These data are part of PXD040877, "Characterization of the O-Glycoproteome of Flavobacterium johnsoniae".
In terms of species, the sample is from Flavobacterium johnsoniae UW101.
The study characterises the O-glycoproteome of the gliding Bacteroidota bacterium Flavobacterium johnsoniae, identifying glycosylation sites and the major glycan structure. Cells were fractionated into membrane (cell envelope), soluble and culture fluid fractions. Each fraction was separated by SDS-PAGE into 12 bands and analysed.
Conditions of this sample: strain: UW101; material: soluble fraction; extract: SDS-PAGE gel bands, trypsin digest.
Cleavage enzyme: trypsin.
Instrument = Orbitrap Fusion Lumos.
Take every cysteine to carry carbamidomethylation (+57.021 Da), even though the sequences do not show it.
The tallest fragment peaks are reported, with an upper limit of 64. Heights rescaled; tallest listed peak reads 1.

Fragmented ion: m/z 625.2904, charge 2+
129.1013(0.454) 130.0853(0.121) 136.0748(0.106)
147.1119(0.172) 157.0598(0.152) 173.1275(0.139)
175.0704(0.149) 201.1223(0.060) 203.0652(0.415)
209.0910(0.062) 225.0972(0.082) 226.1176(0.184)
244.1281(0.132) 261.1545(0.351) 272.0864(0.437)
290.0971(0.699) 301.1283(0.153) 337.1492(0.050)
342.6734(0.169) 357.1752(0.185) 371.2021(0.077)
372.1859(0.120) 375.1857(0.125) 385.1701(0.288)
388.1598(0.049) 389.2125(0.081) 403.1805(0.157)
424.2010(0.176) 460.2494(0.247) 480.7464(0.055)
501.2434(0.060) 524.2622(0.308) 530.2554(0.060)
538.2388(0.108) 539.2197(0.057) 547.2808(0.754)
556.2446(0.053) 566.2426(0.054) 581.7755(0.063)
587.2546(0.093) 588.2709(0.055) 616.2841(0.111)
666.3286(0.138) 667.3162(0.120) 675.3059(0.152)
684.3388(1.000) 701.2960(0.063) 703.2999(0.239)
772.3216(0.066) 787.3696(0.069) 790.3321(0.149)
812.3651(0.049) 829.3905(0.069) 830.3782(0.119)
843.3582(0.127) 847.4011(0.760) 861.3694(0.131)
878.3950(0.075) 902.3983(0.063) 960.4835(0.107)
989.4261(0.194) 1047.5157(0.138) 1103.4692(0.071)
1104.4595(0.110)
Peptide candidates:
  SDSLYHSAQNK (99%)
Calculated monoisotopic mass: 1248.5735 Da; Mass error: -5.8 ppm; Protein match: Coproporphyrinogen-III oxidase (Fjoh_2542, A5FGU6); Position in protein: 295-305; Organism: Flavobacterium johnsoniae
Interpreted peaks:
129.1013: y1-H2O
130.0853: y1-NH3
136.0748: imm Y
147.1119: y1
173.1275: int SL-CO
175.0704: a2
201.1223: int SL
203.0652: b2
225.0972: int HS
244.1281: y2-NH3
261.1545: y2
272.0864: b3-H2O
290.0971: b3
301.1283: int YH
342.6734: y6++
371.2021: y3-H2O
372.1859: y3-NH3
375.1857: a4
385.1701: b4-H2O
388.1598: int YHS
389.2125: y3
403.1805: b4
424.2010: y7++
460.2494: y4
480.7464: y8++
501.2434: int SLYH
524.2622: y9++
530.2554: y5-NH3
547.2808: y5
566.2426: b5
581.7755: y10++
616.2841: precursor-H2O++
666.3286: y6-H2O
667.3162: y6-NH3
675.3059: a6
684.3388: y6
703.2999: b6
772.3216: b7-H2O
790.3321: b7
829.3905: y7-H2O
830.3782: y7-NH3
843.3582: b8-H2O
847.4011: y7
861.3694: b8
960.4835: y8
989.4261: b9
1047.5157: y9
1103.4692: b10